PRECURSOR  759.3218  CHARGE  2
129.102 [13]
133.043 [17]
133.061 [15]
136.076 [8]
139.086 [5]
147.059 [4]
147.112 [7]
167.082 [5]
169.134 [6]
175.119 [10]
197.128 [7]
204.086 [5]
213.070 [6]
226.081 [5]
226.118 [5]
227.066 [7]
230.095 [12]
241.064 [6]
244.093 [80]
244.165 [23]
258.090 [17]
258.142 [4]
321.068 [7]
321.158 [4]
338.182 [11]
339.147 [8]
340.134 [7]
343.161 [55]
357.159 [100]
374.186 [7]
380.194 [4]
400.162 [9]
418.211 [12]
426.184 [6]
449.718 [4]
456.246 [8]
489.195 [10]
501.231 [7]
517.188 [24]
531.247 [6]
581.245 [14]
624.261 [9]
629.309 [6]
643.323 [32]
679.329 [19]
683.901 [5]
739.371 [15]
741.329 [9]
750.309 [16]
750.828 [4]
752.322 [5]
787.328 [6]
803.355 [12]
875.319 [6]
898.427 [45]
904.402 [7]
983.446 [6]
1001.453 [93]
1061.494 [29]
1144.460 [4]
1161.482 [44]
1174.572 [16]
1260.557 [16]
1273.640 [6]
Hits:
* C(cam)PVC(cam)PTC(cam)PQC(pam)PK (90%)
PTMs: carbamidomethylation on C1, carbamidomethylation on C4, carbamidomethylation on C7 and propionamide on C10
Formula: C61H100N18O19S4
Calculated monoisotopic mass: 1516.6295 Da
Mass error: -0.3 ppm
Neutral mass: 1516.629 Da
Order not fixed by the main ion series: C1-P2, P8-Q9
Labelled peaks: 357.159 (b3), 1001.453 (y8), 1161.482 (y9), 643.323 (y5), 517.188 (b4), 244.165 (y2), 258.090 (b2), 133.043 (a1), 1260.557 (y10), 750.309 (p-H2O++), 581.245 (y9++), 129.102 (y1-H2O), 418.211 (y3), 803.355 (y6), 230.095 (a2), 489.195 (a4), 400.162 (internal PQC(pam)), 339.147 (b3-H2O), 147.112 (y1), 197.128 (internal PV), 501.231 (y8++), 904.402 (y7), 875.319 (b7), 169.134 (internal PV-CO), 983.446 (y8-H2O), 226.118 (internal PQ), 1144.460 (y9-NH3)

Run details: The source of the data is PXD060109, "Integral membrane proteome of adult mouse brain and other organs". The sample material stems from Mus musculus. Proteolysis was carried out with trypsin.